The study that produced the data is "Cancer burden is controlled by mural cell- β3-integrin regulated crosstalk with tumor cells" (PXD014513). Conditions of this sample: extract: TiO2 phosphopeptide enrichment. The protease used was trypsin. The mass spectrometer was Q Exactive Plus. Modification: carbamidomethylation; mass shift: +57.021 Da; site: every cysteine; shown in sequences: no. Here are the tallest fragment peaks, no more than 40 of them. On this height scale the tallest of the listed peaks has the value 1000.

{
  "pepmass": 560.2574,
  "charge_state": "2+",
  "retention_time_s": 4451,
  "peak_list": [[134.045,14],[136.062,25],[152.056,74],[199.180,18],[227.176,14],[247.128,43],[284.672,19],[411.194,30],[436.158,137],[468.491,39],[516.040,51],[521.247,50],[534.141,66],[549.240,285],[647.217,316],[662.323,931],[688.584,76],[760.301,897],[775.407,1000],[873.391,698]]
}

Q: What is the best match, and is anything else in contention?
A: S(+79.97)NDHLILID
Match confidence: 99%
Runners-up: nothing close

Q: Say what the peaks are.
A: 134.05: y1+, 199.18: internal LI-CO, 227.18: internal LI, 247.13: y2+, 436.16: b4-H3PO4+, 549.24: b5-H3PO4+, 647.22: b5+, 662.32: b6-H3PO4+, 760.30: b6+, 775.41: b7-H3PO4+, 873.39: b7+

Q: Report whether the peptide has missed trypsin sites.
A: None were missed.